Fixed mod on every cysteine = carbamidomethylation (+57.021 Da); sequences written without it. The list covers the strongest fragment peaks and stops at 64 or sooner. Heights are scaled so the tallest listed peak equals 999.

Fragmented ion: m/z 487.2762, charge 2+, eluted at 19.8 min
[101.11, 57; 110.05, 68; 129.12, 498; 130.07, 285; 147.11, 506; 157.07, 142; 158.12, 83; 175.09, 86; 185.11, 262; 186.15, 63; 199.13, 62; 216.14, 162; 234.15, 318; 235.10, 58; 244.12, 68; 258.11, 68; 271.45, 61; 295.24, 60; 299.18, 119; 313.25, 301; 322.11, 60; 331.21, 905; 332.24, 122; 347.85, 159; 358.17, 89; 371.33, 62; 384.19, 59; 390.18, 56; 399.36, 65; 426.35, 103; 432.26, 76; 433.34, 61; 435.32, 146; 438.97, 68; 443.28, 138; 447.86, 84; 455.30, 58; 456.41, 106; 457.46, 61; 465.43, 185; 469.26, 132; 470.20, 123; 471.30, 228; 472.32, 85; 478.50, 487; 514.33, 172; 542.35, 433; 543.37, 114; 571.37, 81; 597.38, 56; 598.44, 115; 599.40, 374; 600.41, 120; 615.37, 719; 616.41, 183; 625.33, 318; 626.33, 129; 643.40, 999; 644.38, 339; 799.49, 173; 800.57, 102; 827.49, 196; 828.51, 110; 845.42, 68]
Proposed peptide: RGSGIATPSK
Estimated confidence: very strong, 99%
Modifications: none
Share of listed intensity explained: 62%
Backbone bonds with an ion: 6 of 9
Species: Trypanosoma brucei
Observed mass: 972.538 Da
Assigned peaks: 643.40 b7+ | 331.21 y3+ | 147.11 y1+ | 129.12 a1+ | 478.50 parent-H2O++ | 542.35 b6+ | 599.40 y6-NH3+ | 644.38 b7+ 13C | 625.33 b7-H2O+ | 234.15 y2+ | 313.25 y3-H2O+ or b7-H2O++ | 471.30 b5+ | 827.49 b9+ | 616.41 y6+ | 799.49 y9-H2O+ or a9+ | 514.33 a6+ | 216.14 y2-H2O+ | 443.28 a5+ | 600.41 y6-NH3+ 13C | 543.37 b6+ 13C | 828.51 b9+ 13C | 358.17 b4+ | 472.32 b5+ 13C | 432.26 y4+

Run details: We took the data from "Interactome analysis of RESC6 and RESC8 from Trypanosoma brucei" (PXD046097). The biological material was derived from Trypanosoma brucei. Recorded for this sample: strain: procyclic form 29-13; material: mitochondrial extract; extract: streptavidin pulldown of biotinylated proteins; genotype: RESC6-TurboID, RESC14 RNAi. Proteolysis was carried out with trypsin. Mass spectrometer: Orbitrap Fusion Lumos. Fragmentation method: HCD. Fragment m/z values are accurate only to about 0.5.